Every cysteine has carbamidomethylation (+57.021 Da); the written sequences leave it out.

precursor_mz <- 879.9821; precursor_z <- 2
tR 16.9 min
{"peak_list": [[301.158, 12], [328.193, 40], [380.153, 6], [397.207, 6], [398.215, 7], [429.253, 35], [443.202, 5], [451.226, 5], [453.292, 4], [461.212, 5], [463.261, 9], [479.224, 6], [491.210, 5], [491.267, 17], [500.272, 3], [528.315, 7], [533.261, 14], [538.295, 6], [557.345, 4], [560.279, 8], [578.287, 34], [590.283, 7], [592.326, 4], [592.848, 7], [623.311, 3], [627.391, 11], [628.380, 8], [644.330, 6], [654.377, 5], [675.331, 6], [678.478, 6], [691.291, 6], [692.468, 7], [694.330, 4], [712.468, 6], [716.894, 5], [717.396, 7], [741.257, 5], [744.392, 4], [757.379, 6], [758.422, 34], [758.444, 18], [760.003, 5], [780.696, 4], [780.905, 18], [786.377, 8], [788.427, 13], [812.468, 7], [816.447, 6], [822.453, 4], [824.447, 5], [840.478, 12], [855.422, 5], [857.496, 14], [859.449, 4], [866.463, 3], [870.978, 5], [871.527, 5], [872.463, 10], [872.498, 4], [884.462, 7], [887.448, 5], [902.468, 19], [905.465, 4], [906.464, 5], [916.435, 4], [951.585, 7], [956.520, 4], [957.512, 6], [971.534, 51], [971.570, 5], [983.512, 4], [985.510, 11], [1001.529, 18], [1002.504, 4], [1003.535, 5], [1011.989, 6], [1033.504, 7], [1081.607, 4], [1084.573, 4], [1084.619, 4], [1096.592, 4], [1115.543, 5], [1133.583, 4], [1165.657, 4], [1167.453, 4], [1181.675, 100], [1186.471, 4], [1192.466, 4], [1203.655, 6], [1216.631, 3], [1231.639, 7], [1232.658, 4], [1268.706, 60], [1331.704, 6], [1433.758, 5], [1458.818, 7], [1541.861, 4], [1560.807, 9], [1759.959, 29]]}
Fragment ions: 429.253 y4, 528.315 y5, 627.391 y6, 758.422 y7, 857.496 y8, 971.534 y9, 1084.619 y10, 1181.675 y11, 1268.706 y12, 1560.807 y14, 780.905 y14^2, 328.193 b3, 578.287 b5, 675.331 b6, 788.427 b7, 902.468 b8, 1001.529 b9, 1231.639 b11, 1458.818 b13, 840.478 y8-NH3, 560.279 b5-H2O, 884.462 b8-H2O, 983.512 b9-H2O, 1115.543 b10-NH3, 1203.655 a11, 870.978 p-H2O^2
Proposed sequence: VVEYSPINVMVVKPQG (secure, 99%)
PTMs: none | Elemental formula: C80H131N19O23S | Monoisotopic mass: 1757.9386 Da | Precursor mass error: +6.3 ppm | Neutral mass: 1757.950 Da

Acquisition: The sample: organism: Vibrio parahaemolyticus; strain: RIMD2210633. Proteins were proteolysed with trypsin.